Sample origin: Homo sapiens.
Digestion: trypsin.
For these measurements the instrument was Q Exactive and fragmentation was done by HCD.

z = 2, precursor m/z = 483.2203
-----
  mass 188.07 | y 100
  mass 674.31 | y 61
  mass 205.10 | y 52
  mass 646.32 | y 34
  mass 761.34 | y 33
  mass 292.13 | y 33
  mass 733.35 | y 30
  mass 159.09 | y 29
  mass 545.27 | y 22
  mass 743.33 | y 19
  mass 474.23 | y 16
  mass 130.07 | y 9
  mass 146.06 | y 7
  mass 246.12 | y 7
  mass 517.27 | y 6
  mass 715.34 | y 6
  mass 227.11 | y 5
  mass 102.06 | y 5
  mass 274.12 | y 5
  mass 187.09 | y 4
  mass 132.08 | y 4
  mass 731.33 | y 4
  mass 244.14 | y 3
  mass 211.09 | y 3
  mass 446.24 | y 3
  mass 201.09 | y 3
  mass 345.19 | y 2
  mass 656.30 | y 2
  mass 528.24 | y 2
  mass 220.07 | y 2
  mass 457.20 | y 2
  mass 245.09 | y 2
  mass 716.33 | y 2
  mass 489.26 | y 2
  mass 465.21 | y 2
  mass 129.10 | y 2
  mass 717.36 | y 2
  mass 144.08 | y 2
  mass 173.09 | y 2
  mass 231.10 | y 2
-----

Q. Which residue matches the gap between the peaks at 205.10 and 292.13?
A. The difference is 87.03, which corresponds to serine (S), residue mass 87.03.

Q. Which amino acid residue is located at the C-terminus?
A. It is tryptophan (W).

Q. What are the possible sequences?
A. SRTEAESW
Estimated probability: 0.99

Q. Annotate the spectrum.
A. 102.06 immonium E, 159.09 immonium W, 173.09 EA-CO internal, 187.09 y1-H2O+, 201.09 EA internal, 205.10 y1+, 227.11 b2-NH3+, 231.10 TE internal, 244.14 b2+, 274.12 y2-H2O+, 292.13 y2+, 345.19 b3+, 446.24 a4+, 457.20 b4-NH3+, 474.23 b4+, 517.27 a5+, 528.24 b5-NH3+, 545.27 b5+, 646.32 a6+, 656.30 b6-H2O+, 674.31 b6+, 733.35 a7+, 743.33 b7-H2O+, 761.34 b7+

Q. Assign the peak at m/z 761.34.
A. The ion b7+ accounts for m/z 761.34: the first 7 residues (SRTEAES), charge 1+.